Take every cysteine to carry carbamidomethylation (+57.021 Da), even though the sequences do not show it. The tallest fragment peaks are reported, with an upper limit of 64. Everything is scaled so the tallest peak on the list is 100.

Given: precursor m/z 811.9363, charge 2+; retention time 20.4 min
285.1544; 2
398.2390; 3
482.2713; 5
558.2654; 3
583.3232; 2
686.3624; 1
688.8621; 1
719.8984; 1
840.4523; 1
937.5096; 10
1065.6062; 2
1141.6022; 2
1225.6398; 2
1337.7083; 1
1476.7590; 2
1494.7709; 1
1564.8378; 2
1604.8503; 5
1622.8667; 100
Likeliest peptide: GQVLCKPGSITPHTK (confidence 0.99)
Molecular formula: C70H119N21O21S | Monoisotopic mass: 1621.8610 Da | Error: -1.8 ppm | Share of listed intensity explained: 92% | Cleavages seen: 8 of 14 | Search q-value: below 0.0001 | Protein match: Elongation factor Tu (tufA, Q99QM0) | Residues: 292-306 | Taxon: Caulobacter vibrioides
What each peak is:
y4 482.27
y5 583.32
y9 937.51
y10 1065.61
y11 1225.64
b3 285.15
b4 398.24
b5 558.27
b6 686.36
b8 840.45
b11 1141.60
b14 1476.76
parent 1622.87

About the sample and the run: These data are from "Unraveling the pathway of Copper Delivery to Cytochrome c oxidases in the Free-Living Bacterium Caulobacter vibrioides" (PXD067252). The specimen is from Caulobacter vibrioides NA1000. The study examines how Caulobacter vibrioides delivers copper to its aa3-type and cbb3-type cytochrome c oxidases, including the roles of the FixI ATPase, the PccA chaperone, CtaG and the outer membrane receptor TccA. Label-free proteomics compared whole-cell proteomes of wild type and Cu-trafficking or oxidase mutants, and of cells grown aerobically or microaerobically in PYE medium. Digest: trypsin. Measured on timsTOF Pro.